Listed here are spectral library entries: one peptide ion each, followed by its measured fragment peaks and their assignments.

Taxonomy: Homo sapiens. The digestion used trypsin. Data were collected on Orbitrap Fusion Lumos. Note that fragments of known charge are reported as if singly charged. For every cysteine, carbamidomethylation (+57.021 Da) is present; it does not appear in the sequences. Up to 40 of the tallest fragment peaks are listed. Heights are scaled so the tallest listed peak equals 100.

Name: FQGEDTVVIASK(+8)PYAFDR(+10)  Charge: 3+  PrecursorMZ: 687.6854
120.081 (Intensität 25) [immonium F];
136.076 (Intensität 13) [immonium Y];
137.116 (Intensität 6);
159.092 (Intensität 12);
165.102 (Intensität 14);
185.128 (Intensität 6) [y(1)];
199.180 (Intensität 6);
215.139 (Intensität 7);
227.176 (Intensität 5);
228.135 (Intensität 5);
259.108 (Intensität 7) [b(2)-NH3];
276.135 (Intensität 16) [b(2)];
431.087 (Intensität 9);
484.202 (Intensität 5);
679.362 (Intensität 4);
745.378 (Intensität 12);
778.380 (Intensität 26) [y(6)];
858.461 (Intensität 8);
887.480 (Intensität 9);
930.467 (Intensität 5);
936.458 (Intensität 12);
948.965 (Intensität 8);
949.490 (Intensität 4);
1001.520 (Intensität 15) [y(8)];
1045.554 (Intensität 19);
1045.563 (Intensität 11);
1072.560 (Intensität 24) [y(9)];
1097.623 (Intensität 6);
1148.571 (Intensität 28);
1185.642 (Intensität 14) [y(10)];
1187.582 (Intensität 11);
1221.615 (Intensität 8);
1261.650 (Intensität 5);
1284.711 (Intensität 22) [y(11)];
1355.683 (Intensität 7);
1599.853 (Intensität 5) [y(14)];
1728.903 (Intensität 9) [y(15)];
1785.921 (Intensität 100) [y(16)];
1895.967 (Intensität 5) [y(17)-H2O];
2061.031 (Intensität 6)
ID confidence: secure, 99%

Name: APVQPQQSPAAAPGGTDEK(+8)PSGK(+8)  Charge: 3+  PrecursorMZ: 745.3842
169.097 (Intensität 2) [b(2)];
240.134 (Intensität 2) [internal PAA];
286.139 (Intensität 2);
313.151 (Intensität 2) [internal QSP];
347.228 (Intensität 2);
396.227 (Intensität 8) [b(4)];
399.224 (Intensität 4);
409.711 (Intensität 3);
418.716 (Intensität 3);
467.243 (Intensität 2);
535.777 (Intensität 2) [y(11)-H2O++];
561.251 (Intensität 3);
614.309 (Intensität 3);
661.385 (Intensität 2) [y(6)];
688.833 (Intensität 4);
702.324 (Intensität 3);
749.393 (Intensität 2) [b(7)];
751.373 (Intensität 2);
818.413 (Intensität 1) [b(8)-H2O];
819.414 (Intensität 2);
825.434 (Intensität 7);
836.426 (Intensität 8) [b(8)];
915.467 (Intensität 4) [b(9)-H2O];
925.470 (Intensität 2);
926.482 (Intensität 4);
934.482 (Intensität 5) [y(9)];
991.502 (Intensität 9) [y(10)];
1004.516 (Intensität 23) [b(10)];
1055.528 (Intensität 3);
1070.542 (Intensität 2) [y(11)-H2O];
1075.552 (Intensität 13) [b(11)];
1088.556 (Intensität 100) [y(11)];
1126.571 (Intensität 2);
1146.590 (Intensität 19) [b(12)];
1159.594 (Intensität 8) [y(12)];
1367.669 (Intensität 9);
1385.674 (Intensität 24);
1838.923 (Intensität 13) [b(19)];
2209.990 (Intensität 2);
2234.132 (Intensität 9) [prec]
ID confidence: secure, 98%